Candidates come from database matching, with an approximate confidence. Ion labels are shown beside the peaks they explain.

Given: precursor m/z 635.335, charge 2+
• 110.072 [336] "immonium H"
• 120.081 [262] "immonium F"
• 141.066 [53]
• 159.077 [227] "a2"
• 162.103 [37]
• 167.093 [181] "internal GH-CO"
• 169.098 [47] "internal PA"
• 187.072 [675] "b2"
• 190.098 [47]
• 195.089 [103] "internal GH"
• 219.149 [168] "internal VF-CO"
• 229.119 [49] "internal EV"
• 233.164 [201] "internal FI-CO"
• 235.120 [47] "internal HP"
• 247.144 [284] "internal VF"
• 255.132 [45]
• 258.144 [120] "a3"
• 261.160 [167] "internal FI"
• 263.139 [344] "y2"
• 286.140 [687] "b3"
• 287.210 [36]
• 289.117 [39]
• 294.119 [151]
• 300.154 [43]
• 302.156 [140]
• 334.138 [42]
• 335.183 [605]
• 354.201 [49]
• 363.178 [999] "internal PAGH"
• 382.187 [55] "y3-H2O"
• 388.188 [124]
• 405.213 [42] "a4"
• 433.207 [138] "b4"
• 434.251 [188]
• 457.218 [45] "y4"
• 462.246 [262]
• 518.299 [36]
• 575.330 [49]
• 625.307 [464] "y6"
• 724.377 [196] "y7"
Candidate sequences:
1. GEVFIVPAGHPF, probability 0.99
Elemental formula: C62H88N14O15 | Calculated mass: 1268.6554 Da | Cleavages seen: 7 of 11 | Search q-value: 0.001 | Termini: one end was not made by the enzyme | Order not shown by the fragments: G1-E2, P7-A8, G9-H10, P11-F12

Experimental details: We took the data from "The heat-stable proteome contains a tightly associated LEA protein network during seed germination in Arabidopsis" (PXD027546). The biological source of the sample is Arabidopsis thaliana. Heat-stable protein fraction (95 °C, 10 min); filter-aided urea digestion with trypsin/Lys-C; C18 desalting; nanoLC on a PepMap C18 25 cm column with a 120 min gradient; Q Exactive HF, data-dependent top-10 positive-mode acquisition. Experimental condition: strain: Col-0; genotype: wild type; extract: heat-stable protein fraction. Peptides were produced with trypsin as the protease. The instrument in this experiment was Q Exactive HF; ions were fragmented by HCD.